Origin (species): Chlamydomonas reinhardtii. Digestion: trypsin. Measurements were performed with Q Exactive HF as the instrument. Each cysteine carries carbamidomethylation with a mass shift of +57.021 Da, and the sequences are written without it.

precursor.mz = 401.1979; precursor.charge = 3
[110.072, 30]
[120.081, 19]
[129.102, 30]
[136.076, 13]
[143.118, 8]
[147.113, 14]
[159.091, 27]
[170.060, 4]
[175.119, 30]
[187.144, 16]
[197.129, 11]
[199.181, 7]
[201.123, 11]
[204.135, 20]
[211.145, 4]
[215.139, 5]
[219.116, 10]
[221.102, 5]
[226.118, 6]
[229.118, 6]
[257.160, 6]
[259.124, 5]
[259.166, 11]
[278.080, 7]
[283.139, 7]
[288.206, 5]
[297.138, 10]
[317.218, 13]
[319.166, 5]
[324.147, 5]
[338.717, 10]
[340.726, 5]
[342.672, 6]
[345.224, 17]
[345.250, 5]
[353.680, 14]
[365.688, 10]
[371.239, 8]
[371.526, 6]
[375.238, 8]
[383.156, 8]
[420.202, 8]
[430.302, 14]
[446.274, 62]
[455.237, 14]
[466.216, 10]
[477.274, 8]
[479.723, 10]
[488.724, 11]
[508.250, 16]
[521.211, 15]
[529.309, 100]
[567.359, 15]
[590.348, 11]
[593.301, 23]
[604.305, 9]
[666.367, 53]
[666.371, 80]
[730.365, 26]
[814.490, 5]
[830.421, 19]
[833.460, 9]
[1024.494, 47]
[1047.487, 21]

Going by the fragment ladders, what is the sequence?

The precursor ion at m/z 401.1979 carries charge 3+, so its neutral mass is 1200.572 Da.

y fragments, read from the C-terminus, starting with one water and one proton (19.018):
y1 175.119: +156.101 = R
y2 288.206: +113.087 = L/I
y3 345.224: +57.018 = G
y4 446.274: +101.050 = T
y5 593.301: +147.027 = M(+15.99)
y6 730.365: +137.064 = H
Beyond the last y ion, up to the whole peptide (MH+): 471.21 = a stretch that the mass alone does not identify

That gives [gap 471.21]HM[+15.9949]TGLR; these steps do not settle the rest. I and L are not distinguished.

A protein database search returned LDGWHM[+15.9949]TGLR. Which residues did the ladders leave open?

- LDGW: calculated 471.212, observed 471.21
The peptide's calculated mass is 1200.571 Da.

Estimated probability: 0.99
Annotation:
- immonium H, 110.07
- immonium W, 159.09
- y1, 175.12
- a2, 201.12
- b2, 229.12
- y2, 288.21
- y3, 345.22
- y6^2, 365.69
- y4, 446.27
- y5-64, 529.31
- y5, 593.30
- y6-64, 666.37
- y6, 730.37
- y9-64, 1024.49